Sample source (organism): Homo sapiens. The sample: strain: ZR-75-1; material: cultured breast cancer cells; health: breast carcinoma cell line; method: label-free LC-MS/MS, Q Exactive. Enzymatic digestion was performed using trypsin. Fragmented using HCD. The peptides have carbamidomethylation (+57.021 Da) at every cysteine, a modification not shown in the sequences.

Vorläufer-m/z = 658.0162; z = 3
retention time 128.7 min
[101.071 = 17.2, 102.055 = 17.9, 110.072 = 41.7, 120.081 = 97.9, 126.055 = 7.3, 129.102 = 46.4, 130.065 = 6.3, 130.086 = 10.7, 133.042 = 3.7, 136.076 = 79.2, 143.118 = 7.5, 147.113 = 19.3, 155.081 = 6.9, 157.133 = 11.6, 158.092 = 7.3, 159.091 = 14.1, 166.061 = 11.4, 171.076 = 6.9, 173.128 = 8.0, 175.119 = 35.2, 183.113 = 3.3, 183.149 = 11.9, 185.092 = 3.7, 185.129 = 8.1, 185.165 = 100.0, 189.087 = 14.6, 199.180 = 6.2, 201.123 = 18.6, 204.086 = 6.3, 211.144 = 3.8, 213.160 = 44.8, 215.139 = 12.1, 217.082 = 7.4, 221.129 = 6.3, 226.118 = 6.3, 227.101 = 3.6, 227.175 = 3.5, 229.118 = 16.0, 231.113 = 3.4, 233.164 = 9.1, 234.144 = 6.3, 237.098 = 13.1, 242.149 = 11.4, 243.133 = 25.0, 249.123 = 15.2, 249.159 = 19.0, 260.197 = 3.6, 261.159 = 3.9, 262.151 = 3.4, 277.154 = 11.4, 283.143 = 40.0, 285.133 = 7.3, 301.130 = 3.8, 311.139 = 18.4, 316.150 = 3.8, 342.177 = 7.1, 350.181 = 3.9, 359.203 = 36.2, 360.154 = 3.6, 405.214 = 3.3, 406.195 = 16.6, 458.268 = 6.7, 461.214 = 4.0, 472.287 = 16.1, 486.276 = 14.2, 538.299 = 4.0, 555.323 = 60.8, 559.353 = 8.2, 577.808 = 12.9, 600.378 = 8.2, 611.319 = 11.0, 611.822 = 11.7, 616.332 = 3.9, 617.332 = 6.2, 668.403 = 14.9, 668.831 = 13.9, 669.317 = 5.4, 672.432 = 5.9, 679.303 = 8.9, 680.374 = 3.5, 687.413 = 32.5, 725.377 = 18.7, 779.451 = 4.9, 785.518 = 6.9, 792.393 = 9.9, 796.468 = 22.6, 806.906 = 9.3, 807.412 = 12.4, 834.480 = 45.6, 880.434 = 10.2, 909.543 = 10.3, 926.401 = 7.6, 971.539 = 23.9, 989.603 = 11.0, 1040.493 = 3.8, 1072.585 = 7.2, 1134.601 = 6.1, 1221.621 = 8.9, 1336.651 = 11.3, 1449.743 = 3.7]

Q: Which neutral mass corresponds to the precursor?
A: Using (m/z − 1.00728) × 3, the mass is 1971.027 Da.

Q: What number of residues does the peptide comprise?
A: The peptide has 16 residues.

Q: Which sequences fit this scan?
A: VIFYLDSYHFSKLPSR - 0.99

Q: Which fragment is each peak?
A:
ion	m/z
y(1)	175.119
y(2)	262.151
y(3)	359.203
y(4)	472.287
y(5)	600.378
y(6)	687.413
y(7)	834.480
y(8)	971.539
y(8) 2+	486.276
y(9)	1134.601
y(10)	1221.621
y(10) 2+	611.319
y(11)	1336.651
y(11) 2+	668.831
y(12)	1449.743
y(12) 2+	725.377
y(13) 2+	806.906
y(14) 2+	880.434
b(2)	213.160
b(13) 2+	807.412
y(1)-NH3	158.092
y(3)-NH3	342.177
a(2)	185.165
int LP-CO	183.149
int PS	185.092
int LD-CO	201.123
int LP	211.144
int LD	229.118
int IF-CO	233.164
int YL-CO	249.159
int IF	261.159
int YL	277.154
int FY-CO	283.143
int HF	285.133
int YH	301.130
int FY	311.139
int LDS	316.150
immonium H	110.072
immonium F	120.081
immonium Y	136.076
y(10) 2+ isotope	611.822